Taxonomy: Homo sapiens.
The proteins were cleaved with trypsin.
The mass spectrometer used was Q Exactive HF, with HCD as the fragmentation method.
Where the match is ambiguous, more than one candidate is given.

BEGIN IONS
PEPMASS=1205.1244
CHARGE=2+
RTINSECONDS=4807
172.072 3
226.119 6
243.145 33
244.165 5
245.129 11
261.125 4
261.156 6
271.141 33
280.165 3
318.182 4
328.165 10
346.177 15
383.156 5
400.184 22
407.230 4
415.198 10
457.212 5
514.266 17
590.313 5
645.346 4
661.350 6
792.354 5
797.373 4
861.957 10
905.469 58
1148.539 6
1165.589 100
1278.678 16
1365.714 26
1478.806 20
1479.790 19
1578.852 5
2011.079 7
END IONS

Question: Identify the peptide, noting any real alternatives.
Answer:
1. [+57.0215]-NVEPFTSVLSLPYPFASEINK (prob. 0.85)

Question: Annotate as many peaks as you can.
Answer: 261.156 = y2, 590.313 = y5, 661.350 = y6, 905.469 = y8, 1165.589 = y10, 1278.678 = y11, 1365.714 = y12, 1478.806 = y13, 172.072 = b1, 271.141 = b2, 400.184 = b3, 383.156 = b3-NH3, 243.145 = a2, 245.129 = internal PF, 261.125 = internal PY, 328.165 = internal PFT-H2O, 346.177 = internal PFT